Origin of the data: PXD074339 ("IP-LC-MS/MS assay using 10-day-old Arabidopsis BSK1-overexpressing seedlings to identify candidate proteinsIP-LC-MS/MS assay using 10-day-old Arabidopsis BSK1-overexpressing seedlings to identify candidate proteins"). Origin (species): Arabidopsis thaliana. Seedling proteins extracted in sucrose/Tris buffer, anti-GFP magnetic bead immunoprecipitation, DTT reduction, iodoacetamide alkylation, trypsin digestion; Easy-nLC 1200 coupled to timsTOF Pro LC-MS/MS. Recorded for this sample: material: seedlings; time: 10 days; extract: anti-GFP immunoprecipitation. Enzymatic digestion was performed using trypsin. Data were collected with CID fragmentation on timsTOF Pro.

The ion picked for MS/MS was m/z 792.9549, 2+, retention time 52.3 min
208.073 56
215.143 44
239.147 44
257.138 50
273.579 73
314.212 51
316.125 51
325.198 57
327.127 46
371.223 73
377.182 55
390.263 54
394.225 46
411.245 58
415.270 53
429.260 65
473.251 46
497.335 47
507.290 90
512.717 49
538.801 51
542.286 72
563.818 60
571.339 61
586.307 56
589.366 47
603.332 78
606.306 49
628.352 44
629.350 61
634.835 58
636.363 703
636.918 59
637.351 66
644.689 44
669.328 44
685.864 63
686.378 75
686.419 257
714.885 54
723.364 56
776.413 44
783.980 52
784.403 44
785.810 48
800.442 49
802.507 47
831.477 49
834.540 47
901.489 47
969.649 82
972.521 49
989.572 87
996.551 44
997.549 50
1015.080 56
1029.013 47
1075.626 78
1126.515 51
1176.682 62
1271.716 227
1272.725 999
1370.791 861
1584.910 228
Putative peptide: LTVPVQNFPSLLEK
ID confidence: probable
Monoisotopic mass: 1583.8923 Da | Explained intensity: 34% | Bonds covered: 4 of 13
Annotation: 589.366 [y5], 686.419 [y6], 1271.716 [y11], 636.363 [y11++], 1370.791 [y12], 215.143 [b2], 314.212 [b3], 586.307 [int. PVQNF]